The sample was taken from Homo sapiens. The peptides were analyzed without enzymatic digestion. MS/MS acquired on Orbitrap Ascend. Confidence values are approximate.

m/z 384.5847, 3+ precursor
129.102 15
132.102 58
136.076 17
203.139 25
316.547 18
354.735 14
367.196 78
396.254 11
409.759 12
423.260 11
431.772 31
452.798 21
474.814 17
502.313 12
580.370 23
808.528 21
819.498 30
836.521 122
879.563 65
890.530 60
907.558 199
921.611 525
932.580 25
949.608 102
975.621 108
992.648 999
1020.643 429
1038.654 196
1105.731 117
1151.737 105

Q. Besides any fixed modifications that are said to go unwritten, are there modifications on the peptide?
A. The answer is no.

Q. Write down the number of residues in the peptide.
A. 10 amino acid residues.

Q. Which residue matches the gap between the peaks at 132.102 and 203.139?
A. Measured gap 71.037 versus residue mass 71.037: a match to alanine (A).

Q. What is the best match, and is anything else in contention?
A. LPRGRKQLAL [99%]

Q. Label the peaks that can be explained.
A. 132.102 y1, 203.139 y2, 354.735 b6^2+, 409.759 b7-H2O^2+, 502.313 b9-NH3^2+, 580.370 b5, 808.528 a7, 819.498 b7-NH3, 836.521 b7, 921.611 a8, 932.580 b8-NH3, 949.608 b8, 992.648 a9, 1020.643 b9, 1038.654 y9, 1151.737 precursor

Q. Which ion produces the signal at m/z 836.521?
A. m/z 836.521 corresponds to b7, i.e. the first 7 residues (LPRGRKQ), charge 1+.

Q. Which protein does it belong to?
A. Cytohesin-interacting protein (CYTIP, O60759), residues 52 to 61.

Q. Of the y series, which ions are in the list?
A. y1, y2 and y9.